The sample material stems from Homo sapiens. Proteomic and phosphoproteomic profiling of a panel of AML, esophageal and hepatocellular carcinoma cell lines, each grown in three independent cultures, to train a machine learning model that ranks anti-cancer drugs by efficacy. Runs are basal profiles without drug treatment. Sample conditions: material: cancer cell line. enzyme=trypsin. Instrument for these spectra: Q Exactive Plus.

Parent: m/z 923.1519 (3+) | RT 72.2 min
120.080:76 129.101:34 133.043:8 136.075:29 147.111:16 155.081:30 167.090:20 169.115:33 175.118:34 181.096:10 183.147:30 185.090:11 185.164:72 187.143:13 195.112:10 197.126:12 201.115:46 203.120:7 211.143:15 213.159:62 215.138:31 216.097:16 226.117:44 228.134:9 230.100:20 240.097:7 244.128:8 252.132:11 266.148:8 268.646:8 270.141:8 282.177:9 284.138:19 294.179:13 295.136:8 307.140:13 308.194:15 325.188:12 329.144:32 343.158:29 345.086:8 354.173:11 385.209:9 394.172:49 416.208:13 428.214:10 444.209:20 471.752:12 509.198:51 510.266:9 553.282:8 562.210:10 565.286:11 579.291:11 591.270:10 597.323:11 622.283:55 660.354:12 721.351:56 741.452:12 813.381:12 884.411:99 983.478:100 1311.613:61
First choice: VILSTNIAETSITINDVVYVIDSC[Carbamidomethyl]K
Estimated confidence: good
Mods: carbamidomethylation on C24; Molecular formula: C121H203N29O42S; Calculated monoisotopic mass: 2766.4361 Da; Error: -0.8 ppm; Intensity explained: 58%; Bonds covered: 11 of 24; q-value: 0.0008; Source protein: ATP-dependent RNA helicase A (DHX9, Q08211); Taxon: Homo sapiens; Precursor neutral mass: 2766.434 Da; Stretches of unproven order: V1-I2, L3-I7, A8-I14, N15-V17
Interpreted peaks:
120.080 76 ?
129.101 34 y1-H2O
133.043 8 imm. C(cam)
136.075 29 imm. Y
147.111 16 y1
155.081 30 ?
167.090 20 ?
169.115 33 ?
175.118 34 ?
181.096 10 ?
183.147 30 ?
185.090 11 ?
185.164 72 a2
187.143 13 internal-IT-CO
195.112 10 ?
197.126 12 internal-IT-H2O
201.115 46 ?
203.120 7 ?
211.143 15 ?
213.159 62 b2
215.138 31 internal-IT
216.097 16 internal-TN
226.117 44 ?
228.134 9 internal-NI
230.100 20 ?
240.097 7 ?
244.128 8 ?
252.132 11 ?
266.148 8 ?
268.646 8 ?
270.141 8 ?
282.177 9 ?
284.138 19 ?
294.179 13 ?
295.136 8 ?
307.140 13 y2
308.194 15 ?
325.188 12 ?
329.144 32 internal-NDV
343.158 29 internal-IND
345.086 8 ?
354.173 11 ?
385.209 9 ?
394.172 49 y3
416.208 13 internal-LSTN
428.214 10 ?
444.209 20 internal-TIND
471.752 12 ?
509.198 51 y4
510.266 9 ?
553.282 8 ?
562.210 10 ?
565.286 11 ?
579.291 11 ?
591.270 10 ?
597.323 11 ?
622.283 55 y5
660.354 12 ?
721.351 56 y6
741.452 12 b7
813.381 12 ?
884.411 99 y7
983.478 100 y8
1311.613 61 y11